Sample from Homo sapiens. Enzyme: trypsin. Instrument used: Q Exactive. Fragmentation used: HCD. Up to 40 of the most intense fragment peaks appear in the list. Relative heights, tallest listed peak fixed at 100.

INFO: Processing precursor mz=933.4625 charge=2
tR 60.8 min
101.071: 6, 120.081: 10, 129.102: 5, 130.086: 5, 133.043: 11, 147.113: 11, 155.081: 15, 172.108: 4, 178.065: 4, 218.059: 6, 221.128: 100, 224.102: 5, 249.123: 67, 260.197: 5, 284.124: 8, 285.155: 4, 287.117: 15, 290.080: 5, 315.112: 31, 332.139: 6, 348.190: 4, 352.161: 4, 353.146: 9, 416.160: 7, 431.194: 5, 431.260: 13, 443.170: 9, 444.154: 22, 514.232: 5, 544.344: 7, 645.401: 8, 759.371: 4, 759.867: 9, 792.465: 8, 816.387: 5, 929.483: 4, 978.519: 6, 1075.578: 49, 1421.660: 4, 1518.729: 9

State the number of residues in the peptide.
It contains 17 residues.

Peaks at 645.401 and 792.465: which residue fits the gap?
The residue matching the gap of 147.064 is phenylalanine (F), residue mass 147.068.

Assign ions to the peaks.
  147.113 y1
  260.197 y2
  431.260 y4
  544.344 y5
  645.401 y6
  792.465 y7
  978.519 y9
  1075.578 y10
  1421.660 y13
  1518.729 y14
  759.867 y14²⁺
  249.123 b2
  348.190 b3
  129.102 y1-H2O
  130.086 y1-NH3
  221.128 a2
  155.081 int PG
  218.059 int GC[Carbamidomethyl]
  284.124 int Q[Deamidated]PG
  285.155 int LGN
  290.080 int C[Carbamidomethyl]Q[Deamidated]
  315.112 int PGC[Carbamidomethyl]
  431.194 int PGEF
  444.154 int PGC[Carbamidomethyl]Q[Deamidated]
  120.081 imm F
  133.043 imm C(cam)

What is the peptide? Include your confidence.
TFVPGC[Carbamidomethyl]Q[Deamidated]PGEFTLGNIK [0.95]

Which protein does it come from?
Neutrophil gelatinase-associated lipocalin (LCN2, P80188), residues 102 to 118.